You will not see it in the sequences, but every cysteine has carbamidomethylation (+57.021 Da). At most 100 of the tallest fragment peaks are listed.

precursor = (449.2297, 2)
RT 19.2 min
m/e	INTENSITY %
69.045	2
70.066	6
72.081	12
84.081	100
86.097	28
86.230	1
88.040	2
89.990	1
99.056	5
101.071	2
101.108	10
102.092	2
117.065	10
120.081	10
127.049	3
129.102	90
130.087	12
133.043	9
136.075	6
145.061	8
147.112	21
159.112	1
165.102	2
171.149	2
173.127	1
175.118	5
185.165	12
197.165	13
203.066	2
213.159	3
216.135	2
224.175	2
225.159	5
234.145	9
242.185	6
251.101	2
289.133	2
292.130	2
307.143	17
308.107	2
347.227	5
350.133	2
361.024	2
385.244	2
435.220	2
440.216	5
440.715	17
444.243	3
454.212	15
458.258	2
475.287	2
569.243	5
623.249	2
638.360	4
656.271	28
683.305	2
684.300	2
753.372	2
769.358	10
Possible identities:
1) KLSDFCK (confident, 99%)
Mods: only the fixed ones
Backbone bonds with an ion: 6 of 6
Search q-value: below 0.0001
Source protein: NADP-dependent oxidoreductase domain-containing protein (A0A7M6UVA9)
Position in protein: 197-203
Organism: Nasonia vitripennis
Precursor neutral mass: 896.445 Da
Residues whose order the peaks leave open: none
Fragment annotation: imm(K-NH3) = 84.081, imm(L/I) = 86.097, imm(D) = 88.040, a1 = 101.108, imm(F) = 120.081, y1-H2O = 129.102, y1-NH3 = 130.087, imm(C(cam)) = 133.043, y1 = 147.112, b2-H2O = 224.175, b2-NH3 = 225.159, b2 = 242.185, y2-H2O = 289.133, y2 = 307.143, int(SDF) = 350.133, prec-NH3²⁺ = 440.715, b4 = 444.243, y3 = 454.212, y4 = 569.243, y5 = 656.271, y6 = 769.358

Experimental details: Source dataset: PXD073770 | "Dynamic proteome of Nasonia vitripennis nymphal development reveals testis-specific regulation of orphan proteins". The sample was sourced from Nasonia vitripennis. Digestion protease: trypsin. The data come from Q Exactive HF.